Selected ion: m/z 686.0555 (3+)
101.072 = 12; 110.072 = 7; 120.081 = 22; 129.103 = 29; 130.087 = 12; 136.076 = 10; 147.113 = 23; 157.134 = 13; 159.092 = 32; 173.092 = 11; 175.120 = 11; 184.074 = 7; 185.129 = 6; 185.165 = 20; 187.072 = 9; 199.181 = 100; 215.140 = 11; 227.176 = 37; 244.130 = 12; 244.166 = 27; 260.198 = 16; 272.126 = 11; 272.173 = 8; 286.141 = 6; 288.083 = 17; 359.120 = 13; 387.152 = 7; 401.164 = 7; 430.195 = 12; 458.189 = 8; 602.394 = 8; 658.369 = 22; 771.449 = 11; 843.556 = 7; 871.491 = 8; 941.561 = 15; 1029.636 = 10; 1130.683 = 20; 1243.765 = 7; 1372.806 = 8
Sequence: ILADDGVEITADKIQTIIK
Reliability: very high
Mods: none
Elemental formula: C91H158N22O31
Theoretical neutral mass: 2055.1463 Da
Precursor mass error: -0.8 ppm
Share of listed intensity explained: 66%
Bonds covered: 8 of 18
Taxon: Neurospora crassa
Measured neutral mass: 2055.145 Da
Order not fixed by the main ion series: A3-V7, A11-I14, Q15-I17
Annotation: 101.072 = Q immonium, 129.103 = y1-H2O, 130.087 = y1-NH3, 147.113 = y1, 157.134 = LA-CO internal, 173.092 = TA internal, 185.129 = LA internal, 187.072 = AD internal, 199.181 = a2, 215.140 = IT internal, 227.176 = b2, 244.130 = DK internal, 260.198 = y2, 272.126 = DGV internal, 286.141 = GVE internal, 288.083 = DDG internal, 359.120 = ADDG internal, 387.152 = DDGV internal, 602.394 = y5, 941.561 = y8-NH3, 1029.636 = y9, 1130.683 = y10, 1243.765 = y11, 1372.806 = y12

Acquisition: The sample is from Neurospora crassa. The sample: strain: FGSC 2489; genotype: wild type; medium: Vogel's salts, pre-grown on 2% sucrose; treatment: D-xylose; dose: 2 mM; time: 2 minute. The enzyme used for digestion was trypsin. For these measurements the instrument was Q Exactive.